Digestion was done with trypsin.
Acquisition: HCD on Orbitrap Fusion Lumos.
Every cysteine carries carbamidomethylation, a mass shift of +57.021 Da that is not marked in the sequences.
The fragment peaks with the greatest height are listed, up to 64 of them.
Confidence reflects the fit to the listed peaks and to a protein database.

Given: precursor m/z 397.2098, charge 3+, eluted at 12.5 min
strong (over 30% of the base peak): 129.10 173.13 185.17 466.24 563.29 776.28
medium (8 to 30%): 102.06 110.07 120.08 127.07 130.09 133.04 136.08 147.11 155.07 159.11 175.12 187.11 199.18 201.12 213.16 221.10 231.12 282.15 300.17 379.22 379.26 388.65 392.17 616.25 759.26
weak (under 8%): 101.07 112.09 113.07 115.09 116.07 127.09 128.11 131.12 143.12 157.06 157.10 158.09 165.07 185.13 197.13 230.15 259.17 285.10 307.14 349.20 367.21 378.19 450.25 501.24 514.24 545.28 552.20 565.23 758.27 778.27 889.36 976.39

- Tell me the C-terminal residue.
  Arginine, i.e. R.

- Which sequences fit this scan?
  TKHM(ox)LPSGFR (very high, 99%)

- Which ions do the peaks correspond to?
  563.29: y5
466.24: y4
110.07: Imm-H
175.12: y1
120.08: Imm-F
282.15: y5++
514.24: b4
349.20: b3-H2O
158.09: y1-NH3
112.09: Imm-R-NH3
450.25: b4-CH4SO
545.28: y5-H2O
367.21: b3
230.15: b2

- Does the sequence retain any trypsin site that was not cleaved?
  1: after K2.

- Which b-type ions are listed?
  b2, b3 and b4.

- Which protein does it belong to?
  Large ribosomal subunit protein eL32 (RPL32, P62910), residues 66 to 75.

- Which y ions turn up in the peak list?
  y1, y4 and y5.